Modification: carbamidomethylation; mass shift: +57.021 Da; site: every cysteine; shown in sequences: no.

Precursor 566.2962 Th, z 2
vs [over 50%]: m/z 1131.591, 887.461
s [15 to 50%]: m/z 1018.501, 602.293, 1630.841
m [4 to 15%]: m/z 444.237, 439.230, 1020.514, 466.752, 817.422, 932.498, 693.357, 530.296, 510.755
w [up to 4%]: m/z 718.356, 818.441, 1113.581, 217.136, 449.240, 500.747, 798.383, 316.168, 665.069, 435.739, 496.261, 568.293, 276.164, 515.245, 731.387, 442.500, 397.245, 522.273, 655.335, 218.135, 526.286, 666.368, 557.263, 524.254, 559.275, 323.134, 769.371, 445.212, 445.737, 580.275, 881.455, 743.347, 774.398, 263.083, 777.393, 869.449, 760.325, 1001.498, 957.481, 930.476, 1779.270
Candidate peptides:
* IMAK(hib)YYTR	high
PTMs: hydroxyisobutyrylation on K4; Molecular formula: C52H82N12O14S; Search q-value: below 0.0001; Organism: Mus musculus; Residues the ladder does not order: none
Identified fragments: a2 = 217.136, y2 = 276.164, b3 = 316.168, y3 = 439.230, y6^2 = 444.237, internal-AK(hib)Y = 449.240, y7-H2O^2 = 500.747, b4 = 530.296, internal-MAK(hib)Y = 580.275, y4 = 602.293, b5 = 693.357, y6-H2O = 869.449, y6 = 887.461, b7 = 957.481, y7 = 1018.501, precursor = 1131.591

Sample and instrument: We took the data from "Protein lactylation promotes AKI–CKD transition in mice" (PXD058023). Organism(s): Mus musculus. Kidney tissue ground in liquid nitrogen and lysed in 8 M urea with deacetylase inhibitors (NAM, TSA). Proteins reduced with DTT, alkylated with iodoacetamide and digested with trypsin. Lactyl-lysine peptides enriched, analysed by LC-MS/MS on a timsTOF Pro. Experimental condition: material: kidney. Protein cleavage by trypsin. MS used: timsTOF Pro. Multiply charged fragments may be listed at their singly charged m/z, since the data were charge-deconvoluted.